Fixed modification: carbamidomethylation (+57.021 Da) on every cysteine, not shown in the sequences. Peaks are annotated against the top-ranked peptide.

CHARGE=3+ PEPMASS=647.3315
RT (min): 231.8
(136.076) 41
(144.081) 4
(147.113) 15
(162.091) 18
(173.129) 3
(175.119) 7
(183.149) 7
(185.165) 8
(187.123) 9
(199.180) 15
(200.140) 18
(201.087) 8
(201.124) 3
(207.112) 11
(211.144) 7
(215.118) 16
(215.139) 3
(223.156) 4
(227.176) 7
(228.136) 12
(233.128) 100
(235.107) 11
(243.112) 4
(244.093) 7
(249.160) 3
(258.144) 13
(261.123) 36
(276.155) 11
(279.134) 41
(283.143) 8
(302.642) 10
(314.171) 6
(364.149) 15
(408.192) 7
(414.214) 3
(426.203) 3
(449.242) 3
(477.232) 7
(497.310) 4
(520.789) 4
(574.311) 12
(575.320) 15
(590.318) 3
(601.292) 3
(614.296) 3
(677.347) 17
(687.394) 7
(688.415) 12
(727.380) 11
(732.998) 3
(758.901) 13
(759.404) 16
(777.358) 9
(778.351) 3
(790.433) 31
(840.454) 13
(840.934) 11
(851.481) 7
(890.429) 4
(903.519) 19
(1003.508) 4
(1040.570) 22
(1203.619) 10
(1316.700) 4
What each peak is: 147.11 is y1 +K, 276.16 is y2 +E, 590.32 is y5 +SNL, 677.35 is y6 +S, 790.43 is y7 +I, 903.52 is y8 +I, 1040.57 is y9 +H, 520.79 is y9^2, 1203.62 is y10 +Y, 758.90 is y13^2 +AEL, 261.12 is b2 +(ac)-AF, 258.14 is y2-H2O, 243.11 is b2-H2O, 233.13 is a2, 173.13 is int. IS-CO, 199.18 is int. II-CO, 200.14 is int. NL-CO, 201.09 is int. AE, 201.12 is int. IS, 207.11 is int. YA-CO, 227.18 is int. II, 228.14 is int. NL, 235.11 is int. YA, 314.17 is int. AEL, 364.15 is int. YAE, 414.21 is int. LYH, 477.23 is int. YAEL, 136.08 is Imm-Y, 759.40 is y13^2 M+1
Peptide candidates:
1. (ac)-AFYAELYHIISSNLEK (99%)
Modifications: acetylation on the N-terminus
Monoisotopic mass: 1938.9727 Da
Matched intensity: 62%
Cleavages seen: 10 of 15
Protein match: Proteasome activator complex subunit 2 (PSME2, Q9UL46)
Taxon: Homo sapiens
Observed mass: 1938.973 Da
Order not shown by the fragments: A1-F2, A4-L6, S12-L14

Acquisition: Taxon: Homo sapiens. Protein digestion was performed with trypsin. The technique used to fragment the peptides was HCD.